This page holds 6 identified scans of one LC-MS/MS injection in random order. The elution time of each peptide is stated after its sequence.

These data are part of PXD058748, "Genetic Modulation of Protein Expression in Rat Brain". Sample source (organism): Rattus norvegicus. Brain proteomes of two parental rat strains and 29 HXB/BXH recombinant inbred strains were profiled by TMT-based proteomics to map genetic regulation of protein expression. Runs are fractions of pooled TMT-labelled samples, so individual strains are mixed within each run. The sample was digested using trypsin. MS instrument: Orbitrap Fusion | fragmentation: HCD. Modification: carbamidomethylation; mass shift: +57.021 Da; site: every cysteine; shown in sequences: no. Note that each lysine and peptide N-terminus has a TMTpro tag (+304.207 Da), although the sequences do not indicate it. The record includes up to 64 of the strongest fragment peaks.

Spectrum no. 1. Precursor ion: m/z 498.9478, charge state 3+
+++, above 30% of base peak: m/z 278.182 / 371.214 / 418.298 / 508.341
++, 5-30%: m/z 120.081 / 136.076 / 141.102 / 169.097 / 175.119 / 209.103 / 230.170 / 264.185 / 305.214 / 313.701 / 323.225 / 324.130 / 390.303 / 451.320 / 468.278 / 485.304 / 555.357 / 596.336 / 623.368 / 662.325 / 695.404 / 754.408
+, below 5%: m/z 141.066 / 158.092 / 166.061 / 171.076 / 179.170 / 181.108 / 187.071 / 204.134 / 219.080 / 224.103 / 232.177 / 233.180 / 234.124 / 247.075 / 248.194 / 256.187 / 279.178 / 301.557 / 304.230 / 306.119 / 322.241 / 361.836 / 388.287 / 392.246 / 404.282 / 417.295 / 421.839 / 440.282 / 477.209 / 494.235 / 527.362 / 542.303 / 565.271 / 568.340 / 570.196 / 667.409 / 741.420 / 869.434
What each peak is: y1 +K 451.320, y2 +G 508.341, y3 +D 623.368, y4 +M 754.408, y5 +D 869.434, b1 +I 418.298, b2 +H 555.357, b2²⁺ 278.182, b3²⁺ +A 313.701, b4 +D 741.420, b4²⁺ 371.214, a1 390.303, a2 527.362, HA-CO internal 181.108, AD internal 187.071, HA internal 209.103, DM-CO internal 219.080, DM internal 247.075, HAD internal 324.130, intact tag 305.214
Likeliest peptide: IHADMDGK
Certainty: very high, 99%
RT (min): 23.8

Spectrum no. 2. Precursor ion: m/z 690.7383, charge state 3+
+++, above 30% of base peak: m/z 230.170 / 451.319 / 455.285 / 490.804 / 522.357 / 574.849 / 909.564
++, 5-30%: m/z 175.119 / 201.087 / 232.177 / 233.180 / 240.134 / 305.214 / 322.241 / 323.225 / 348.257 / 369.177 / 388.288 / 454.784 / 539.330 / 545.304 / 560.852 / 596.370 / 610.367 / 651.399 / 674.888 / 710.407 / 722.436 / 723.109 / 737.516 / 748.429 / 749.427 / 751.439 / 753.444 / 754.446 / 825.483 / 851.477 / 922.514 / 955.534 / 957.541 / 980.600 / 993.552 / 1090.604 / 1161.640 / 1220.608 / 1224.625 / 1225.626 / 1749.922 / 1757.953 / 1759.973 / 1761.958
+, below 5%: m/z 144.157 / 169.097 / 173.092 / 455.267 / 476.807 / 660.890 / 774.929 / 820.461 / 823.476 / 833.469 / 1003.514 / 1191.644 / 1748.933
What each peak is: y1 +K 451.319, y2 +A 522.357, y3 +E 651.399, y4 +A 722.436, y5 +E 851.477, y6 +A 922.514, y7 +A 993.552, y8 +P 1090.604, y9 +A 1161.640, b1 +K 737.516, b3 +GD 909.564, b3²⁺ 455.285, b4 +A 980.600, b4²⁺ 490.804, b5²⁺ +P 539.330, b6²⁺ +A 574.849, b7²⁺ +A 610.367, b8²⁺ +E 674.888, b9²⁺ +A 710.407, b10²⁺ +E 774.929, y5-H2O 833.469, AP internal 169.097, AE-CO internal 173.092, AE internal 201.087, APA internal 240.134, PAAE internal 369.177, intact tag 305.214
Likeliest peptide: KGDAPAAEAEAK
Certainty: very high, 99%
RT (min): 22.3

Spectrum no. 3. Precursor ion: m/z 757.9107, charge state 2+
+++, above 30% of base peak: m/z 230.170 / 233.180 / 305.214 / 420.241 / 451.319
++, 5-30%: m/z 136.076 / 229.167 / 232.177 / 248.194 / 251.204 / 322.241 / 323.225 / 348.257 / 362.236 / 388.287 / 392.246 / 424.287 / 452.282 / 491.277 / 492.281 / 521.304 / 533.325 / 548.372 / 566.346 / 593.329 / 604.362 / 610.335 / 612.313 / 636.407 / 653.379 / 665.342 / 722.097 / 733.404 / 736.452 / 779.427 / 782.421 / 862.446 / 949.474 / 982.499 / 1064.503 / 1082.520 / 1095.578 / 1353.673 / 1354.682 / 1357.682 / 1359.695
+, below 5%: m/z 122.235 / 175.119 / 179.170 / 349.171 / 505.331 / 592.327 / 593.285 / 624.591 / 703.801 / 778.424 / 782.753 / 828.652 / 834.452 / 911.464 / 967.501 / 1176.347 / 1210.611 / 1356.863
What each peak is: y1 +K 451.319, y2 +D 566.346, y3 +S 653.379, y4 +E 782.421, y5 +E 911.464, y6 +A 982.499, y7 +L 1095.578, b1 +D 420.241, b2 +L 533.325, b3 +A 604.362, b4 +E 733.404, b5 +E 862.446, b6 +S 949.474, b7 +D 1064.503, a1 392.246, a2 505.331, a5 834.452, intact tag 305.214
Likeliest peptide: DLAEESDK
Certainty: very high, 99%
RT (min): 24.3

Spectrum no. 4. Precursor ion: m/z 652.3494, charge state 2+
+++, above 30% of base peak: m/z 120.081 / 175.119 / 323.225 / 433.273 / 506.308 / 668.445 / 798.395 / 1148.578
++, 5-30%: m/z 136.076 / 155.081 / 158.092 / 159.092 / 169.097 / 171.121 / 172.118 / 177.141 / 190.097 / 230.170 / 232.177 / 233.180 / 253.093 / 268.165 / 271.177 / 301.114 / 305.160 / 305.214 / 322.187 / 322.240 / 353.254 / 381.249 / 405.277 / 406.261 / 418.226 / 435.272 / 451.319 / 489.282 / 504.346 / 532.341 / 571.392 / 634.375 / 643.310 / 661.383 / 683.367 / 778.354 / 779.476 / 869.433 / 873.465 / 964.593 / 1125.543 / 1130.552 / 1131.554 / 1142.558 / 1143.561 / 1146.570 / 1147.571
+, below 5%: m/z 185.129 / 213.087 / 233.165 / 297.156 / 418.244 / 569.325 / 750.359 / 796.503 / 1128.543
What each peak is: y1 +R 175.119, y2 +F 322.187, y3 +L 435.272, y4 +A 506.308, b1 +T 406.261, b2 +Y 569.325, b3 +N 683.367, b4 +D 798.395, b5 +A 869.433, y1-NH3 158.092, y2-NH3 305.160, y3-NH3 418.244, y4-NH3 489.282, NDA internal 301.114, immonium F 120.081, immonium Y 136.076, intact tag 305.214
Likeliest peptide: TYNDALFR
Certainty: very high, 99%
RT (min): 39.9

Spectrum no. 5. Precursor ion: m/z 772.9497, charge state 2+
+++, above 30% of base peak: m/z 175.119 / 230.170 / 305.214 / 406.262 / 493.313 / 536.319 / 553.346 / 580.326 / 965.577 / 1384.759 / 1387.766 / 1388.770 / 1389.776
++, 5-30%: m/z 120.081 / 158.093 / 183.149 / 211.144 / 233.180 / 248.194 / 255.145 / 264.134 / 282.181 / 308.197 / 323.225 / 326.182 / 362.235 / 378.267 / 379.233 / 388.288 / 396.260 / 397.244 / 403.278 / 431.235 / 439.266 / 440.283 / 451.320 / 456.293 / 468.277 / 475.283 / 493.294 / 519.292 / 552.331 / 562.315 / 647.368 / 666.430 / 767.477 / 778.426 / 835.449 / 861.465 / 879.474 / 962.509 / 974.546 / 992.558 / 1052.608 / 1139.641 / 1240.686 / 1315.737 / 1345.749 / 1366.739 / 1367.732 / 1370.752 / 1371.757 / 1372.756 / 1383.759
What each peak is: y1 +R 175.119, y4 +PLA 456.293, y5 +P 553.346, y6 +L 666.430, y7 +T 767.477, y9 +PT 965.577, y10 +S 1052.608, y11 +S 1139.641, b1 +T 406.262, b2 +S 493.294, b3 +S 580.326, b5 +PT 778.426, b6 +T 879.474, b7 +L 992.558, y1-NH3 158.093, y4-NH3 439.266, y5-NH3 536.319, b2-H2O 475.283, b3-H2O 562.315, b6-H2O 861.465, b7-H2O 974.546, a1 378.267, a3 552.331, LP-CO internal 183.149, LP internal 211.144, PLA internal 282.181, LPP internal 308.197, PPLA internal 379.233, intact tag 305.214
Likeliest peptide: TSSPTTLPPLAR
Certainty: very high, 99%
RT (min): 42.9

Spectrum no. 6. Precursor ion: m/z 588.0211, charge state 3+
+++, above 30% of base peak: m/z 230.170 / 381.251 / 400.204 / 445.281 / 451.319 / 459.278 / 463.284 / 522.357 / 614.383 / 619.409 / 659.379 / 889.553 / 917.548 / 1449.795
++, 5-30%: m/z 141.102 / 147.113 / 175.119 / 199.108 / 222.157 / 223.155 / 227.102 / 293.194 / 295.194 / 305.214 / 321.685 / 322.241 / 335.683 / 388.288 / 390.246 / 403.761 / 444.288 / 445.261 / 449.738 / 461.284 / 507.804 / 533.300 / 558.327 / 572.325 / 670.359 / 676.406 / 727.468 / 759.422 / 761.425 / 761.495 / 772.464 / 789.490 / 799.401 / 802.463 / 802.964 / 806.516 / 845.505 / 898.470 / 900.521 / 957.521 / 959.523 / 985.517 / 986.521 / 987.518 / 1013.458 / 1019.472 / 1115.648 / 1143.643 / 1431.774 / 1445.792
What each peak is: y1 +K 451.319, y2 +A 522.357, y3 +P 619.409, y5 +PE 845.505, b3 +RSQ 676.406, b4 +L 789.490, b5 +Q 917.548, b5²⁺ 459.278, b6²⁺ +P 507.804, b7 +E 1143.643, b7²⁺ 572.325, b3-NH3 659.379, b4-NH3 772.464, b5-NH3 900.521, a4 761.495, a5 889.553, a7 1115.648, intact tag 305.214
Likeliest peptide: RSQLQPEPAK
Certainty: very high, 99%
RT (min): 15.2